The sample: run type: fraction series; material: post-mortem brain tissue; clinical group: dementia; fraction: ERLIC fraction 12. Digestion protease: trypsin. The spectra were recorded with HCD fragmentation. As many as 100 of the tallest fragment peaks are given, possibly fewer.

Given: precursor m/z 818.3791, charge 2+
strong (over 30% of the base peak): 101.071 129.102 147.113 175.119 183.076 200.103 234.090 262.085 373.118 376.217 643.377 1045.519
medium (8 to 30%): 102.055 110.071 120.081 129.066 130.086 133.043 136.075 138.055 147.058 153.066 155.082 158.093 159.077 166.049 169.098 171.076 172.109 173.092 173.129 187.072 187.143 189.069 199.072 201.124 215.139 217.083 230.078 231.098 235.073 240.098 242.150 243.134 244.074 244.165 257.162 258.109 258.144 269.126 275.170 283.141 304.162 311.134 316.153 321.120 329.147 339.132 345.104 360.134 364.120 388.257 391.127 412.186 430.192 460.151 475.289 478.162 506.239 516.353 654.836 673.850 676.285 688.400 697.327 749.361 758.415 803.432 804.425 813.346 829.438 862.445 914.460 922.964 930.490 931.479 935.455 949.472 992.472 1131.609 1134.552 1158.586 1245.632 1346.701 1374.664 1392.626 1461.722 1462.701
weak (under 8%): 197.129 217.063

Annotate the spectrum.
y1 (147.113) | y3 (275.170) | y4 (376.217) | y5 (475.289) | y7 (643.377) | y8 (758.415) | y9 (829.438) | y10 (930.490) | y11 (1045.519) | y12 (1158.586) | y13 (1245.632) | y14 (1374.664) | y15 (1461.722) | b2 (262.085) | b3 (391.127) | b4 (478.162) | y1-H2O (129.102) | y1-NH3 (130.086) | y2-NH3 (201.124) | y3-H2O (257.162) | y3-NH3 (258.144) | b2-H2O (244.074) | b3-H2O (373.118) | b4-H2O (460.151) | a1 (147.058) | a2 (234.090) | E immonium (102.055)

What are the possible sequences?
[Carbamyl]-MSESLDTADPAVTGAK - high

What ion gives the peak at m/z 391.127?
m/z 391.127 is identified as b3, representing the first 3 residues (MSE), charge 1+.

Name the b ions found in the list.
b2, b3 and b4.

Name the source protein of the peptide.
Ras-related protein Rab-3A (RAB3A, P20336), residues 187 to 202.

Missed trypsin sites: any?
Zero missed sites.